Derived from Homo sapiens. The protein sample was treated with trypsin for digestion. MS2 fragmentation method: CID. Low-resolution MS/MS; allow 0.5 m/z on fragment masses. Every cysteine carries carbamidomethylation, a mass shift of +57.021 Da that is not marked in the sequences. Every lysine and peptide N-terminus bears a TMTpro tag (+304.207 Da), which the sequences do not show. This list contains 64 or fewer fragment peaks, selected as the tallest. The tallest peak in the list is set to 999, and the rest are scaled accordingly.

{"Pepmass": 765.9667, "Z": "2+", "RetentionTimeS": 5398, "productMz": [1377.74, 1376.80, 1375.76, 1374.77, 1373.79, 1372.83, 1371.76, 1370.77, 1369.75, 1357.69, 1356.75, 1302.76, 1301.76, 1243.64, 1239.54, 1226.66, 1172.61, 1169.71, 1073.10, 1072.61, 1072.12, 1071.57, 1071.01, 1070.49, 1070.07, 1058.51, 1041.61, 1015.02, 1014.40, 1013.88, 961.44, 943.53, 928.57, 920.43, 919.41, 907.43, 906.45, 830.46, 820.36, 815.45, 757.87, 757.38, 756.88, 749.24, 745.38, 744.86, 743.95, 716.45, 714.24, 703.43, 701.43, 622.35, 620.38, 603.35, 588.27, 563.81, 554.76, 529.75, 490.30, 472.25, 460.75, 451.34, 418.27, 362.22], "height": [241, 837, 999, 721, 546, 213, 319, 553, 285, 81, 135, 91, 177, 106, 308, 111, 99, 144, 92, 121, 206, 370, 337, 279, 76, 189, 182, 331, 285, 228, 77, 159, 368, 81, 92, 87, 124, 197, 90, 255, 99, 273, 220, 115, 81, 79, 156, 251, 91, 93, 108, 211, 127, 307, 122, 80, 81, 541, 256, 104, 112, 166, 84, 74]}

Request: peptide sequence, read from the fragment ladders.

Precursor (2+) at m/z 765.9667: neutral mass 1529.919 Da.

Start at 19.018 (water plus a proton) and follow the y series from the C-terminus:
y 588.27: +569.25 = maybe H + K(+304.21); order not shown
y 701.43: +113.16 = L/I
y 815.45: +114.02 = N
y 928.57: +113.12 = L/I
y 1041.61: +113.04 = L/I
y 1169.71: +128.10 = Q
The last y ion falls 361.22 short of MH+, which corresponds to G with the terminal +304.21

Series: b; read from: N-terminus; start: a proton (1.007):
b1 362.22: +361.21 = G with the terminal +304.21
b2 490.30: +128.08 = Q
b3 603.35: +113.05 = L/I
b4 716.45: +113.10 = L/I
b5 830.46: +114.01 = N
b6 943.53: +113.07 = L/I
b8 1172.61: +229.08 = maybe D + N, or Q + T; order not shown
b9 1243.64: +71.03 = A
b10 1356.75: +113.11 = L/I
The last b ion falls 156.17 short of MH+ minus water, which corresponds to R

Result: GQLLNL{229.08}ALR, incomplete where a mass is shown. L = Leu or Ile.

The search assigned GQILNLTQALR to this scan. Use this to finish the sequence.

TQ accounts for the 229.08 gap (calc. 229.106).
Total: 1529.921 Da calculated, 1529.919 Da from the precursor.

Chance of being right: 0.98
Marked peaks:
* 928.57 = y8
* 603.35 = b3
* 490.30 = b2
* 815.45 = y7
* 716.45 = b4
* 756.88 = p-18^2
* 830.46 = b5
* 1041.61 = y9
* 943.53 = b6
* 1169.71 = y10
* 1356.75 = b10
* 588.27 = y5
* 1226.66 = b9-17
* 701.43 = y6
* 1243.64 = b9
* 472.25 = b2-18
* 1172.61 = b8
* 1357.69 = b10 13C
* 362.22 = b1